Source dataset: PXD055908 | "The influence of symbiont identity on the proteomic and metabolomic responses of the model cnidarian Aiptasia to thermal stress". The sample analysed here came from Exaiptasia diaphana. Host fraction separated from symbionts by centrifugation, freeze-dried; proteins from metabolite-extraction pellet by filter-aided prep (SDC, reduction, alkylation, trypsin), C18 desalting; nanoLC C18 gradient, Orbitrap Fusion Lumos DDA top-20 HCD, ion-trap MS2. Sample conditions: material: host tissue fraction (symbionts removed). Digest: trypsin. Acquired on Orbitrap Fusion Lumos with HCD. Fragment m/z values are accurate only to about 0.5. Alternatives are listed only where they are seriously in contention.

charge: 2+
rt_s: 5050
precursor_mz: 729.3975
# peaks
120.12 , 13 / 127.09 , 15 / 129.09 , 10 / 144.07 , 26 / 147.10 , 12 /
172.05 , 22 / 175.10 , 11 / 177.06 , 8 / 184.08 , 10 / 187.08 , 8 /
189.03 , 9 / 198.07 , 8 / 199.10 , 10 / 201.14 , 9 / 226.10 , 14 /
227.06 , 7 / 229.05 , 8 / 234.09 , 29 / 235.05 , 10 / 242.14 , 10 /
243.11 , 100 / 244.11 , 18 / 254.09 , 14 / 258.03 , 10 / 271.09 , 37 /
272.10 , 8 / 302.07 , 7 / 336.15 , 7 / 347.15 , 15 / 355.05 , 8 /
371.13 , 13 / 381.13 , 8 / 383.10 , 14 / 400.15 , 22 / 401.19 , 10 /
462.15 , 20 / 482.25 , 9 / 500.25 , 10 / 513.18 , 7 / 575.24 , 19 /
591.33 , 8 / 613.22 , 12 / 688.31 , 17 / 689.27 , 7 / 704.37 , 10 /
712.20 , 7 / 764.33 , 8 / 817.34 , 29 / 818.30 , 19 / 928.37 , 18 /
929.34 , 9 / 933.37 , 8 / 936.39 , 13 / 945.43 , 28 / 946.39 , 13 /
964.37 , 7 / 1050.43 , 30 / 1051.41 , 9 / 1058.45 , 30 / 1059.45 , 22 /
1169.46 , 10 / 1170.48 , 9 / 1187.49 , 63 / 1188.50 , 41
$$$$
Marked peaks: y1+ +K (147.10), y3+ +SL (347.15), y4+ +D (462.15), y5+ +I (575.24), y6+ +I (688.31), y7+ +E (817.34), y8+ +Q (945.43), y9+ +L (1058.45), y10+ +E (1187.49), b1+ +[Carbamidomethyl]-N (172.05), b2+ +V (271.09), b3+ +E (400.15), b4+ +L (513.18), y1-H2O+ (129.09), y2-H2O+ (242.14), y8-NH3+ (928.37), b2-NH3+ (254.09), b3-NH3+ (383.10), a1+ (144.07), a2+ (243.11), a5+ (613.22), y6+ iso1 (689.27), y7+ iso1 (818.30), y8-NH3+ iso1 (929.34), y8+ iso1 (946.39), y9+ iso1 (1059.45), y10+ iso1 (1188.50)
ID: [Carbamidomethyl]-NVELQEIIDSLK (leaning, 75%) or none of these (doubtful, 25%)
Neutral mass: 1456.780 Da